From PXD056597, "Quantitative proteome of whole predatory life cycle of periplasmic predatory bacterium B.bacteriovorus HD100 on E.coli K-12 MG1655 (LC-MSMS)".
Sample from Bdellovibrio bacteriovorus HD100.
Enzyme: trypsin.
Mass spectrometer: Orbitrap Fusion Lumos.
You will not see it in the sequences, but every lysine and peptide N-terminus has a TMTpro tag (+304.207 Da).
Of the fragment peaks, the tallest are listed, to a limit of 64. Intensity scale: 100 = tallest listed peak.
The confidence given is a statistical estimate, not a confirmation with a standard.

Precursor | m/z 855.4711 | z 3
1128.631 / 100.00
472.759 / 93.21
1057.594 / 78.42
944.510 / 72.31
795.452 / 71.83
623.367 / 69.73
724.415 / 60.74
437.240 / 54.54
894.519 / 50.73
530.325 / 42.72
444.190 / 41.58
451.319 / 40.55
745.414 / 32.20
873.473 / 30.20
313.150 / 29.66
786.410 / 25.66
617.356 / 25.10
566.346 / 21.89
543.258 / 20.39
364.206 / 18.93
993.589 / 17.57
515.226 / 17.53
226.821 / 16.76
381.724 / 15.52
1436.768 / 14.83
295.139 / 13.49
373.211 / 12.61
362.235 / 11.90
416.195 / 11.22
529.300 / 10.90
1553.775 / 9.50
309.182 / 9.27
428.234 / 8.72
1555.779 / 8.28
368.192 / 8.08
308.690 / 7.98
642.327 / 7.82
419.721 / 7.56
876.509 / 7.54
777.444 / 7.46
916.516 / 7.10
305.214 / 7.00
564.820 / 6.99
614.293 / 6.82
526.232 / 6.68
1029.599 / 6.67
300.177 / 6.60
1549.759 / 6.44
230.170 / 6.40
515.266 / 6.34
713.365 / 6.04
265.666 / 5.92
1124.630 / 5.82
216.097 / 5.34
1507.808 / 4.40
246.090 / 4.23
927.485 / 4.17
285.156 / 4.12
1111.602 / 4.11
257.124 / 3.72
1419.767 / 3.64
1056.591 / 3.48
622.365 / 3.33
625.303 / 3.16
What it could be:
* GPASQQAIAPTNMVVATGDK (high, 99%)
PTMs: only the fixed ones
Formula: C98[13C]14H188N26[15N]4O35S
Error: -0.4 ppm
Matched intensity: 69%
Cleavages seen: 16 of 19
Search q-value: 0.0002
Protein match: Putative inactivated Zn-dependent peptidase, PMBA ortholog (pmbA, Q6MPA0)
Residues: 332-351
Measured neutral mass: 2563.391 Da
Fragment annotation: {"internal SQ": 216.097, "internal NM": 246.090, "internal QQ": 257.124, "internal PTN-H2O": 295.139, "cleaved tag": 305.214, "internal PTN": 313.150, "b1": 362.235, "internal PTNM": 444.190, "y1": 451.319, "b3": 530.325, "internal PTNMV": 543.258, "y2": 566.346, "b4": 617.356, "y3": 623.367, "internal PTNMVV": 642.327, "y4": 724.415, "b5": 745.414, "y5-H2O": 777.444, "y5": 795.452, "b6": 873.473, "y6-H2O": 876.509, "y6": 894.519, "a7": 916.516, "b7-NH3": 927.485, "b7": 944.510, "y7": 993.589, "a8": 1029.599, "b8": 1057.594, "b9-NH3": 1111.602, "y8": 1124.630, "b9": 1128.631, "y11": 1436.768, "y12": 1507.808}